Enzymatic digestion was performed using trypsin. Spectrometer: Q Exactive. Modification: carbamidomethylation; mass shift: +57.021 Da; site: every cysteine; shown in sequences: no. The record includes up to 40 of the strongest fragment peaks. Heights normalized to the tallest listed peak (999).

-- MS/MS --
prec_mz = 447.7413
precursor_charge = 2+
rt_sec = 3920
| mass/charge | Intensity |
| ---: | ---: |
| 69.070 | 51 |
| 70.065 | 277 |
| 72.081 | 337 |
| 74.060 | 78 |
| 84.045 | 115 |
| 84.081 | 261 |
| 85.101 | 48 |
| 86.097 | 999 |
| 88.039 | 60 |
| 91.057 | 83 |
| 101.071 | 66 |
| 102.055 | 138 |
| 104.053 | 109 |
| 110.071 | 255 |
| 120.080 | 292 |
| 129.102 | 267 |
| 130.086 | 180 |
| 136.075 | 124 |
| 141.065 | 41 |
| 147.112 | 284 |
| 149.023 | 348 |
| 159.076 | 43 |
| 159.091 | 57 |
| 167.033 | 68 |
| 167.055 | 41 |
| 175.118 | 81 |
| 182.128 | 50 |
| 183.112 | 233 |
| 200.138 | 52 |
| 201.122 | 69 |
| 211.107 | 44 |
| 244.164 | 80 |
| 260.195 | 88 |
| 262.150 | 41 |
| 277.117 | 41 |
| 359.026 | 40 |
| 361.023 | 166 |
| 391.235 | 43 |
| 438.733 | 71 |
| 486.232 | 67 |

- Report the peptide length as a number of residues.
  7 amino acid residues.

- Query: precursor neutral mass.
  It is 893.468 Da, since (m/z − 1.00728) × 2 gives that value.

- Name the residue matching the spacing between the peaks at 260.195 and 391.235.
  A gap of 131.040 fits methionine (M), residue mass 131.040.

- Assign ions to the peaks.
  147.11: y1 +K | 260.20: y2 +I | 391.24: y3 +M | 129.10: y1-H2O | 130.09: y1-NH3 | 211.11: b2-NH3 | 486.23: b4-H2O | 101.07: a1 | 200.14: a2 | 438.73: parent-H2O 2+ | 277.12: internal EF | 72.08: immonium V | 84.05: immonium E-H2O | 84.08: immonium K-NH3 | 86.10: immonium L/I | 102.06: immonium E | 104.05: immonium M | 120.08: immonium F

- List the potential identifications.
  QVEFMIK, 0.90

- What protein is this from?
  Aspartate aminotransferase (GOT1, A0A671WT87), residues 371 to 377.

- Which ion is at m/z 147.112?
  That's y1 at m/z 147.112, in other words the last residue (K), charge 1+.

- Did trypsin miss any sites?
  There are none.

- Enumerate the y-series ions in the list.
  y1, y2 and y3.